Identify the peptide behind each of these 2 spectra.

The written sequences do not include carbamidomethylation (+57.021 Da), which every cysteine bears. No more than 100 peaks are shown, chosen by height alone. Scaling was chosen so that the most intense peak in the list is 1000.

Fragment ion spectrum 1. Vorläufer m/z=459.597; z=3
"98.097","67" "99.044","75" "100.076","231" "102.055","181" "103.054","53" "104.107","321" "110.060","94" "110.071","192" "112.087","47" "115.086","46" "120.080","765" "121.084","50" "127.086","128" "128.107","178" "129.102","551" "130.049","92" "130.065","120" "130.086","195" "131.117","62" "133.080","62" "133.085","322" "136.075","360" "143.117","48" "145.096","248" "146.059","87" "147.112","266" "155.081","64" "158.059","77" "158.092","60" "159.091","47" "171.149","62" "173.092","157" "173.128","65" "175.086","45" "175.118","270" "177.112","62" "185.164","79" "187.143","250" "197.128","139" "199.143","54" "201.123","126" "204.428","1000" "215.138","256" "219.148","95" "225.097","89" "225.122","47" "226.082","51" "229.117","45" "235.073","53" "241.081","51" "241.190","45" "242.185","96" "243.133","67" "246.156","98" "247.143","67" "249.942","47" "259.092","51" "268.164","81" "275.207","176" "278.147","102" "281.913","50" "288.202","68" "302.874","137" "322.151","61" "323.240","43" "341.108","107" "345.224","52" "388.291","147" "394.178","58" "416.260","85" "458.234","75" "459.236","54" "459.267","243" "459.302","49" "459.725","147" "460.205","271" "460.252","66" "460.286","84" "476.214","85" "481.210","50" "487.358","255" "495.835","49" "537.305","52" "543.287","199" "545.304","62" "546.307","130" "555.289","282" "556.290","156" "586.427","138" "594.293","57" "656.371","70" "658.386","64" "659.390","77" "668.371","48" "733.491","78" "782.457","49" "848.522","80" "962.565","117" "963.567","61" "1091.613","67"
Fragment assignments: 147.112 y1 +K, 275.207 y2 +K, 388.291 y3 +L, 487.358 y4 +V, 586.427 y5 +V, 733.491 y6 +F, 848.522 y7 +D, 962.565 y8 +N, 1091.613 y9 +E, 546.307 y9²⁺, 173.092 b2 +AT, 129.102 y1-H2O, 130.086 y1-NH3, 537.305 y9-H2O²⁺, 155.081 b2-H2O, 268.164 b3-H2O, 145.096 a2, 476.214 internal-NDFV, 102.055 E immonium, 120.080 F immonium, 121.084 F immonium 13C, 963.567 y8 13C
Call: ATLENDFVVLKK (very strong, 99%)

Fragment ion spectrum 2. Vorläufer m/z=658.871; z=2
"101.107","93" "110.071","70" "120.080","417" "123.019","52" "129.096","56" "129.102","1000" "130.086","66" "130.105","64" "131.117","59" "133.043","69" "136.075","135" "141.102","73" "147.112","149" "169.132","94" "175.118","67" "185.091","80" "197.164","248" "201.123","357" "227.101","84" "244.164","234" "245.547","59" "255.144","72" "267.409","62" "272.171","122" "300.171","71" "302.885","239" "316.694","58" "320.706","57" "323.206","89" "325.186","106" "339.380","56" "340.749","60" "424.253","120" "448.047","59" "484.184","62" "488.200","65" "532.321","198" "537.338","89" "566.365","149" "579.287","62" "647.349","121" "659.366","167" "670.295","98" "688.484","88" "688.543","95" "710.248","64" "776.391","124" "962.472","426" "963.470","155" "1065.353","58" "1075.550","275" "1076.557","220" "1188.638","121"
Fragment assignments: 175.118 y1 +R, 272.171 y2 +P, 532.321 y4 +IF, 647.349 y5 +D, 776.391 y6 +E, 962.472 y7 +W, 1075.550 y8 +I, 1188.638 y9 +I, 255.144 y2-NH3, 101.107 a1, 120.080 F immonium, 963.470 y7 13C, 1076.557 y8 13C
Call: KIIWEDIFPR (very strong, 99%)

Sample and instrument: Sample source (organism): Mus musculus. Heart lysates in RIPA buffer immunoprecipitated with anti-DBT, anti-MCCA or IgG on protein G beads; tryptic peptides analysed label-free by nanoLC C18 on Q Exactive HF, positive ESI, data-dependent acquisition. The proteins had been digested by trypsin. Peptide fragmentation: HCD.